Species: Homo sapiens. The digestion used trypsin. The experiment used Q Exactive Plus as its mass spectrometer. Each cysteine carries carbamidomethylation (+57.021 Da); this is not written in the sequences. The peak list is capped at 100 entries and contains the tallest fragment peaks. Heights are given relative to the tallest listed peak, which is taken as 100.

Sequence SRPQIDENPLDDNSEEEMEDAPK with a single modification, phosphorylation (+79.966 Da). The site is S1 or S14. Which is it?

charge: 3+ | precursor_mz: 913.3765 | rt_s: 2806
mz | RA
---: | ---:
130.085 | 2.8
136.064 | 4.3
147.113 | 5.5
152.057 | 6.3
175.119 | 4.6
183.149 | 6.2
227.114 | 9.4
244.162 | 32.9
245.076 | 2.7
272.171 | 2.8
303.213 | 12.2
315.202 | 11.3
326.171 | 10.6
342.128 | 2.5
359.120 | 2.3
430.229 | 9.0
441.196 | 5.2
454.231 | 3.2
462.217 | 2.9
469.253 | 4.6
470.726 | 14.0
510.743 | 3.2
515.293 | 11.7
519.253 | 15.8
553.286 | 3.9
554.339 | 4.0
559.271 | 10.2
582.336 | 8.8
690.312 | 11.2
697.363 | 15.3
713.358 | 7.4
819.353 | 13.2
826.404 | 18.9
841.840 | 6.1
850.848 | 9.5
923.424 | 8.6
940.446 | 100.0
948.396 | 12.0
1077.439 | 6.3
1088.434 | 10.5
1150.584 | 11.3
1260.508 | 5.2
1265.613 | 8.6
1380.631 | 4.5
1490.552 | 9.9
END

Site: S14. Peptide: SRPQIDENPLDDNS[Phospho]EEEMEDAPK. The ion evidence from b9²⁺ at 519.253, b7 at 826.404 and b8 at 940.446 matches a modified S14 and not a modification on S1.

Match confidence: 99%
Annotation: y1-NH3 at 130.085; y1 at 147.113; b2-NH3 at 227.114; y2 at 244.162; internal DE at 245.076; y3 at 315.202; internal PLD at 326.171; internal DEN at 359.120; y4 at 430.229; internal PLDD at 441.196; internal PQID at 454.231; b8-NH3²⁺ at 462.217; b4 at 469.253; b8²⁺ at 470.726; b9-NH3²⁺ at 510.743; b9²⁺ at 519.253; a5 at 554.339; y5 at 559.271; b5 at 582.336; y6 at 690.312; b6 at 697.363; y7 at 819.353; b7 at 826.404; y15-H3PO4²⁺ at 850.848; b8-NH3 at 923.424; b8 at 940.446; y8 at 948.396; y9 at 1077.439; b10 at 1150.584; y11-H3PO4 at 1260.508; b11 at 1265.613; b12 at 1380.631; y13-H3PO4 at 1490.552